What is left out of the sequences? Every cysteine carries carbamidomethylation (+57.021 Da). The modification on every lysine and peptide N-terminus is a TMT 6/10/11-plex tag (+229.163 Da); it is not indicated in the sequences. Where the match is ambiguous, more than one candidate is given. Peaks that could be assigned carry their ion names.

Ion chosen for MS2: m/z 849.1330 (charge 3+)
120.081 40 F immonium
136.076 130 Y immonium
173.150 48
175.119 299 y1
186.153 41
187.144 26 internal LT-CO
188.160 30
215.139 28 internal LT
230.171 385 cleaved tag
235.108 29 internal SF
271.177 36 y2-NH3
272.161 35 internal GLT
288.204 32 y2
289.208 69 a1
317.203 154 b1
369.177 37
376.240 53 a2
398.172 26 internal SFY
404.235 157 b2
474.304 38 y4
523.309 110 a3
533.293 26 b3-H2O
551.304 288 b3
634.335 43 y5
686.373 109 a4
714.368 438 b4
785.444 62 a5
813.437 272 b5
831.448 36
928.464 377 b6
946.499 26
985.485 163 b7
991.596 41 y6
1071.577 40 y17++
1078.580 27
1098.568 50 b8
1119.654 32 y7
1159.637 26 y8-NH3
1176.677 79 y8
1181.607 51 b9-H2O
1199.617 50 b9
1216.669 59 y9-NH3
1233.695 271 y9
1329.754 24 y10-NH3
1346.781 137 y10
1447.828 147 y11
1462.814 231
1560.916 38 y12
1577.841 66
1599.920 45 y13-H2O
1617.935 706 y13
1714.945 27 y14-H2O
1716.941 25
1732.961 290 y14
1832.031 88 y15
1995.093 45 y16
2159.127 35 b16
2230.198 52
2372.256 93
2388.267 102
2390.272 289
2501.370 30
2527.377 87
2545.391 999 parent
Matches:
1. SSFYVN[+0.9840]GLTLGGQKCSVIR	0.99
Molecular formula: C107[13C]8H187N27[15N]2O33S
Intensity explained: 85%
Backbone bonds with an ion: 18 of 18
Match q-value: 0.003
Source protein: Profilin-1 (PFN1, P07737)
Residues: 57-75
Taxon: Homo sapiens
Neutral mass: 2544.377 Da
Order taken from the database: none

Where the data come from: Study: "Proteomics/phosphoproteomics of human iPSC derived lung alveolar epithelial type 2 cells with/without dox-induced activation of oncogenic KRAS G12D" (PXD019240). Sample species: Homo sapiens. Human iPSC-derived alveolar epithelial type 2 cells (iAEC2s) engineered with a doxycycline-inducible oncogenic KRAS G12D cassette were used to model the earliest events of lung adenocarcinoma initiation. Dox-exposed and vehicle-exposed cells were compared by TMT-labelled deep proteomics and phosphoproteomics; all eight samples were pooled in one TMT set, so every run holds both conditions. The protease used was trypsin. The instrument was Q Exactive HF-X. Fragment peaks have been charge-reduced to 1+ wherever their charge could be determined.